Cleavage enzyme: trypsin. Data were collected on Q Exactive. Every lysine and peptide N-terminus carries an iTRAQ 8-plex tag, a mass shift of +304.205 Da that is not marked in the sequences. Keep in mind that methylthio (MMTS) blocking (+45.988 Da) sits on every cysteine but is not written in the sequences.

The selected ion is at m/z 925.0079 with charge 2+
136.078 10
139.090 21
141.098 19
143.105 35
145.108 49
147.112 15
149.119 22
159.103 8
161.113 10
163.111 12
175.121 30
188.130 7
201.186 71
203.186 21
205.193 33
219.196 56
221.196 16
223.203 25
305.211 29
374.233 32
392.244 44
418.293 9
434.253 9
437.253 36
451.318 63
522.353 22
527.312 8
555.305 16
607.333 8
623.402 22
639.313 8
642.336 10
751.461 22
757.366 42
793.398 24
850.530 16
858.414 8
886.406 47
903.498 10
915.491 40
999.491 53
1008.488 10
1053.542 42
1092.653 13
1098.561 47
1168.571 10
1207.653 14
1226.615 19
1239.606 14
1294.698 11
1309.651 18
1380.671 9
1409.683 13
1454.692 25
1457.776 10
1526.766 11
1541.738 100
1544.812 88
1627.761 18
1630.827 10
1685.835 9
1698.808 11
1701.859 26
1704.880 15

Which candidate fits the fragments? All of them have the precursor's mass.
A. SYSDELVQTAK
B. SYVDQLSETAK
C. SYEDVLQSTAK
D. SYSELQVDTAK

Best fit: A
Ion matches (b and y): 15 for A, 8 for B, 8 for C and 9 for D.

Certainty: 99%
Explained peaks: {"immonium Y": 136.078, "whole tag": 305.211, "b1": 392.244, "y1": 451.318, "y2": 522.353, "a2": 527.312, "b2": 555.305, "y3": 623.402, "b3": 642.336, "y4": 751.461, "b4": 757.366, "y5": 850.530, "a5": 858.414, "b5": 886.406, "b6": 999.491, "y7": 1092.653, "b7": 1098.561, "b8": 1226.615, "b9-H2O": 1309.651, "y10": 1457.776}